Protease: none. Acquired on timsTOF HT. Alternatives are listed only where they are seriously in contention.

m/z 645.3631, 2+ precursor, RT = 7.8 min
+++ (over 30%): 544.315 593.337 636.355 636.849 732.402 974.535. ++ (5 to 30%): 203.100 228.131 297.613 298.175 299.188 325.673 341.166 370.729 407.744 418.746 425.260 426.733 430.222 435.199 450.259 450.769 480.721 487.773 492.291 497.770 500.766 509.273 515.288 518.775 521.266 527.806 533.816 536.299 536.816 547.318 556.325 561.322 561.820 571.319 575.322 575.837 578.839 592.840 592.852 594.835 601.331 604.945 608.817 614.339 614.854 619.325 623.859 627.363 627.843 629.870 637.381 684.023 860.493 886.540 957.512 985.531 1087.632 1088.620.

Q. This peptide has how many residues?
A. A total of 12 residues.

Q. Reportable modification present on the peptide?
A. Negative.

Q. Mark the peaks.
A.
y5	547.318
y7	732.402
y8	860.493
y9	974.535
y9 2+	487.773
y10	1087.632
y10 2+	544.315
y11 2+	594.835
b2	203.100
b4	430.222
b8 2+	450.259
b10 2+	536.299
b11 2+	592.840
y6-NH3	601.331
y9-NH3	957.512
b3-H2O	298.175
precursor-H2O 2+	636.355
precursor-NH3 2+	636.849
int. IN	228.131
b11 2+ M+1	593.337

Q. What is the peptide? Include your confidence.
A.
1. TTINKNARATLS (confident)

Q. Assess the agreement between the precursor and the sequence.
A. +1.3 ppm, based on a calculated m/z of 645.3622.

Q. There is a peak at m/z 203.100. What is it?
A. mz=203.100; ion=b2; description=the first 2 residues (TT), charge 1+